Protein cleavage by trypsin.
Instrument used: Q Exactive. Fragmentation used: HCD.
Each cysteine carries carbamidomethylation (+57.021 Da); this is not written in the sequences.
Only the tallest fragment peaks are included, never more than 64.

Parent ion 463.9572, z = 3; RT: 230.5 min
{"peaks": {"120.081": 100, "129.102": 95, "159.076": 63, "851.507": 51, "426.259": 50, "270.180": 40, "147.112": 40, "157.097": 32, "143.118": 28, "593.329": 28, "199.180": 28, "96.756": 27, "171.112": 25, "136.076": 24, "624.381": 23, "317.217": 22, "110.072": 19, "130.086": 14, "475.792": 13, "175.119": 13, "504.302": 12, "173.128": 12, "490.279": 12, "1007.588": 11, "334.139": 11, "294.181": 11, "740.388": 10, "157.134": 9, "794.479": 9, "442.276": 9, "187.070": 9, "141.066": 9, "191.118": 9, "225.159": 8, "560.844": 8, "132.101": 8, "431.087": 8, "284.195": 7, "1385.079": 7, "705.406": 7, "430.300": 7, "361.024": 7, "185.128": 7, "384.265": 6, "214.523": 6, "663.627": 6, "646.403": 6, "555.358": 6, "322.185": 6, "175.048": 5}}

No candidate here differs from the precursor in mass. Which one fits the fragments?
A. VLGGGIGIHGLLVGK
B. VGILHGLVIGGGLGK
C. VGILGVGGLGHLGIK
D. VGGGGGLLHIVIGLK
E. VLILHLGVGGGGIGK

Best fit: C
Tally of matched b and y ions: 3 for A, 7 for B, 13 for C, 4 for D and 2 for E.

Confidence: very high
Peak assignments:
  147.11 y1
  317.22 y3
  430.30 y4
  624.38 y6
  794.48 y8
  851.51 y9
  426.26 y9++
  475.79 y10++
  1007.59 y11
  504.30 y11++
  560.84 y12++
  157.10 b2
  270.18 b3
  130.09 y1-NH3
  129.10 a2
  143.12 internal GI-CO
  171.11 internal GI
  284.20 internal GIL
  110.07 Imm-H